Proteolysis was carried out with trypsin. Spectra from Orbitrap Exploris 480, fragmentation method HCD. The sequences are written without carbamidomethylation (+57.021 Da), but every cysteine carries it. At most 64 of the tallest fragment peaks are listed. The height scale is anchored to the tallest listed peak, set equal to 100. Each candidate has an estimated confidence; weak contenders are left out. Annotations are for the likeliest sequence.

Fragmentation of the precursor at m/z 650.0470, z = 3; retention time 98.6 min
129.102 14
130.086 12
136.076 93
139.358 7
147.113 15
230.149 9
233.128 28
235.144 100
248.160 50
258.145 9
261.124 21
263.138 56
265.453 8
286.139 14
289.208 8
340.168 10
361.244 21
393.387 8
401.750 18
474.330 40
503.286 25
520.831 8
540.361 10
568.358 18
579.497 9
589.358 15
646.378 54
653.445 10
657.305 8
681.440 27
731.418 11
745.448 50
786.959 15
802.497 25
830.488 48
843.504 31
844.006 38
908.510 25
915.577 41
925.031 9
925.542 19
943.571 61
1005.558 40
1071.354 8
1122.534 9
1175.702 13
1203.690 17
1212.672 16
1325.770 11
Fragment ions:
- y1 +K, 147.113
- y2 +T, 248.160
- y3 +I, 361.244
- y4 +L, 474.330
- y5 +N[+0.9840], 589.358
- y6 +G, 646.378
- y7 +V, 745.448
- y8 +Y, 908.510
- y9 +P, 1005.558
- y9^2, 503.286
- y15^2, 786.959
- y16^2 +L, 843.504
- y17^2 +Y, 925.031
- b2 +VY, 263.138
- b7, 731.418
- b8 +V, 830.488
- b9 +L, 943.571
- b11 +PY, 1203.690
- y1-H2O, 129.102
- y1-NH3, 130.086
- y2-H2O, 230.149
- a2, 235.144
- a8, 802.497
- a9, 915.577
- internal PY-CO, 233.128
- internal PY, 261.124
- internal GN[+0.9840]L, 286.139
- Y immonium, 136.076
- y16^2 13C, 844.006
Sequence: VYLAARGVLPYVGN[+0.9840]LITK
Posterior probability: 99%
Elemental formula: C92H150N22O24
Calculated mass: 1947.1193 Da
Error: -0.1 ppm
Share of listed intensity explained: 81%
Bonds covered: 14 of 17
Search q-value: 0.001
Stretches of unproven order: A4-G7